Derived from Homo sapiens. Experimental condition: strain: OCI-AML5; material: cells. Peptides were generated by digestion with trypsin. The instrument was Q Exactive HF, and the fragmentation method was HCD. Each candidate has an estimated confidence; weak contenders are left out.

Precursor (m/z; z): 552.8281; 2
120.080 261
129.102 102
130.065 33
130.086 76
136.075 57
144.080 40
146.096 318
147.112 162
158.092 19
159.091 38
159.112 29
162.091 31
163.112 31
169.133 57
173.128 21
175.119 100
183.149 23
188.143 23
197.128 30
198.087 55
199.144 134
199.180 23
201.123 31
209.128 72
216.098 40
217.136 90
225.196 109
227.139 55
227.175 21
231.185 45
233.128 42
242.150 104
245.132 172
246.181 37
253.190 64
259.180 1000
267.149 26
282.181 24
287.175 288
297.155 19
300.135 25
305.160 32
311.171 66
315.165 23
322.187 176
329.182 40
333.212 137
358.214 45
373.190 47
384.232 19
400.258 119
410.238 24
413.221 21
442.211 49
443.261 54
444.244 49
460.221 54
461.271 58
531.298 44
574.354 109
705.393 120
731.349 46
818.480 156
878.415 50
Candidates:
1. (+26.02)-FLLMLQSVK | 85%
2. something else | 15%
Mods: an acetaldehyde adduct on the N-terminus | Monoisotopic mass: 1103.6413 Da | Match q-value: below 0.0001 | Stretches of unproven order: F1-L2
Peak labels:
Imm-F: 120.080
y1-H2O: 129.102
y1-NH3: 130.086
a1: 146.096
y1: 147.112
internal-QS-H2O: 198.087
internal-LL-CO: 199.180
internal-QS: 216.098
internal-LM-CO: 217.136
internal-LL: 227.175
internal-LQ: 242.150
internal-LM: 245.132
y2: 246.181
a2: 259.180
b2: 287.175
internal-QSV-H2O: 297.155
internal-LQS-H2O: 311.171
internal-QSV: 315.165
internal-LQS: 329.182
y3: 333.212
internal-LLM: 358.214
internal-MLQ: 373.190
b3: 400.258
y4-H2O: 443.261
y4-NH3: 444.244
internal-MLQS: 460.221
y4: 461.271
b4: 531.298
y5: 574.354
y6: 705.393
y7: 818.480